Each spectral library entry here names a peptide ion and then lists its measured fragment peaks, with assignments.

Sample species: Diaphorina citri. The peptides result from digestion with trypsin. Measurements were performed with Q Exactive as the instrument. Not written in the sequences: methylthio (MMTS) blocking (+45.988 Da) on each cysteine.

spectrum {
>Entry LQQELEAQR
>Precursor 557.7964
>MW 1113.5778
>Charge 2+
mass/charge|Height %|annotation
81.168|3|
81.480|3|
84.040|4|
84.045|15|imm(E-H2O)
84.081|24|
86.097|100|imm(L/I)
97.902|3|
101.071|11|imm(Q)
102.055|8|imm(E)
110.071|8|
112.113|3|
116.071|3|
120.081|4|
126.055|3|
129.066|3|
129.102|25|
129.111|3|
130.087|3|
131.118|40|
136.076|7|
147.112|3|
158.092|3|y1-NH3
175.119|21|y1
187.144|5|
197.128|3|
208.095|4|
211.146|3|
212.103|4|
214.155|5|a2
220.200|3|
225.124|16|b2-NH3
240.097|8|
242.150|26|b2
248.523|3|
258.105|3|
260.368|2|
297.156|3|
369.139|6|
370.209|8|b3
374.215|16|y3
395.195|4|
401.039|3|
405.507|3|
428.220|8|y7-H2O++
428.716|4|
483.735|5|
492.247|12|y8-H2O++
503.254|16|y4
616.340|20|y5
745.385|22|y6
855.424|5|y7-H2O
856.416|12|y7-NH3
873.439|43|y7
984.471|6|y8-NH3
1057.670|3|
}
How sure: 99%

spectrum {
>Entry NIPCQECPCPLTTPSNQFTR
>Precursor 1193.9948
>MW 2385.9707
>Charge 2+
mass/charge|Height %|annotation
168.065|4|
175.119|12|y1
183.149|5|
186.075|8|
200.140|26|a2
200.155|4|
204.087|15|
214.120|3|
219.062|14|internal-PC-CO
228.134|9|b2
233.128|6|
240.135|5|
247.057|20|internal-PC
258.109|10|internal-QE
261.125|5|
264.082|6|
276.165|8|y2
295.138|5|
338.120|4|
347.121|7|
375.116|46|internal-PCQ
379.001|4|
390.079|5|
399.149|5|
407.107|13|internal-CQE
420.794|7|
420.847|9|
423.235|5|y3
504.155|38|internal-PCQE
573.179|6|
608.133|7|
625.157|7|
636.133|6|
653.150|24|internal-PCQEC
671.856|5|
731.283|6|b6
733.058|6|
832.395|11|y7-NH3
849.422|82|y7
899.203|8|
918.251|8|
950.472|27|y8
1051.513|35|y9
1080.427|17|y18++
1080.931|26|y18++ iso1
1164.578|8|
1261.653|42|y11
1399.661|9|
1400.685|7|
1410.636|12|y12
1507.709|100|y13
1656.698|41|y14
1785.750|14|y15
2010.051|6|
2159.885|9|
2160.841|9|
2161.871|8|
}
How sure: 99%

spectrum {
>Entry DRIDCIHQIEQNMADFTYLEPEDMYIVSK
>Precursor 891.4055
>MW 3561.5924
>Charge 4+
mass/charge|Height %|annotation
244.093|10|
249.160|9|internal-YL-CO
277.154|9|internal-YL
333.211|14|y3
342.129|21|internal-PED
346.139|18|
357.177|5|
417.175|6|
444.208|14|
446.296|6|y4
473.170|6|internal-PEDM
500.242|12|b4
514.226|10|b8++
541.264|37|y9++
608.235|7|
609.361|8|y5
636.228|14|internal-PEDMY
649.238|5|b5
686.964|5|
687.307|5|
692.972|11|b17+++
699.325|14|b11++
699.816|5|
740.399|8|y6
747.826|6|b12-NH3++
749.315|15|internal-PEDMYI
756.338|44|b12++
762.328|12|b6
813.354|5|b13-NH3++
821.863|27|b13++
848.386|8|b14-H2O++
853.919|20|
855.426|13|y7
857.377|29|b14++
859.414|5|y14-NH3++
899.385|14|b7
905.912|10|
910.459|22|
914.891|66|b15++
966.994|8|
984.464|6|y8
988.425|16|b16++
1002.523|22|
1016.953|6|
1020.963|7|
1027.450|8|b8
1029.947|68|b17-H2O++
1038.946|24|b17++
1059.065|22|
1081.524|100|y9
1097.509|8|
1111.484|10|b18-H2O++
1112.527|7|a9
1120.483|7|b18++
1140.524|16|b9
1147.600|9|
1192.557|8|y10-H2O
1210.566|28|y10
1241.556|7|b20++
1269.578|6|b10
1270.560|6|
1323.628|13|
1486.720|5|y12
1706.822|6|
}
How sure: 99%